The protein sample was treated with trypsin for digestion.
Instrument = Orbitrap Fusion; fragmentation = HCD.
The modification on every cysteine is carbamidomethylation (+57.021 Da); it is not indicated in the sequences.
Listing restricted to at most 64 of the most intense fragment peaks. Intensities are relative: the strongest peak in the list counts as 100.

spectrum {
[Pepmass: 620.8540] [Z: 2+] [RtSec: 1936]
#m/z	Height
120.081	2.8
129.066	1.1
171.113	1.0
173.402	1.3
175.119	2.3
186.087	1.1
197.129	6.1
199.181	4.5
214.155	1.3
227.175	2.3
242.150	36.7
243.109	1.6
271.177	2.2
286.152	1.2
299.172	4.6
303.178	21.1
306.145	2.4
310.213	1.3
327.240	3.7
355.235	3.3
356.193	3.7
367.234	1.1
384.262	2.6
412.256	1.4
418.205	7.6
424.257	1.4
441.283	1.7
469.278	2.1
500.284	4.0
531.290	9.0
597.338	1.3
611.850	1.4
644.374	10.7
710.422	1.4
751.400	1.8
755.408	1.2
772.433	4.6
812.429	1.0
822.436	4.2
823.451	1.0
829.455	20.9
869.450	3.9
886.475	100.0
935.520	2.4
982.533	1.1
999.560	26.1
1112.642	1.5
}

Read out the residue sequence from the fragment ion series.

A neutral mass of 1239.693 Da follows from the precursor at m/z 620.8540 with charge 2+.

y series, read from the C-terminus, beginning at water plus a proton (19.018):
y1 175.119: +156.101 = R
y2 303.178: +128.059 = Q
y3 418.205: +115.027 = D
y4 531.290: +113.085 = L/I
y5 644.374: +113.084 = L/I
y6 772.433: +128.059 = Q
y7 829.455: +57.022 = G
y8 886.475: +57.020 = G
y9 999.560: +113.085 = L/I
y10 1112.642: +113.082 = L/I
Beyond the last y ion, up to the whole peptide (MH+): 128.06 = a gap that may be Q, or A + G (this step gives no order)

b series (read from the N-terminus; start 1.007, a proton):
b? 129.066: +128.059 = a gap that may be Q, or A + G (this step gives no order)
b? 242.150: +113.084 = L/I
b? 355.235: +113.085 = L/I
b? 412.256: +57.021 = G
b? 469.278: +57.022 = G
b? 597.338: +128.060 = Q
b? 710.422: +113.084 = L/I

Partial sequence: [128.059]LLGGQLLDQR. Read L as L or I.

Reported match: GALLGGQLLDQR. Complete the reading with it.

GA weighs 128.059, for the gap of 128.059.
Calculated mass 1239.694 Da; observed 1239.693 Da.

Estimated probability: 99%
Matched peaks:
129.066	b2
171.113	int LG
175.119	y1
186.087	int GQ
199.181	int LL-CO
214.155	a3
227.175	int LL
242.150	b3
243.109	int GGQ
286.152	y2-NH3
299.172	int GQL
303.178	y2
327.240	a4
355.235	b4
356.193	int LGGQ
384.262	a5
412.256	b5
418.205	y3
441.283	a6
469.278	b6
500.284	y9^2+
531.290	y4
597.338	b7
611.850	p-H2O^2+
644.374	y5
710.422	b8
755.408	y6-NH3
772.433	y6
812.429	y7-NH3
829.455	y7
869.450	y8-NH3
886.475	y8
982.533	y9-NH3
999.560	y9
1112.642	y10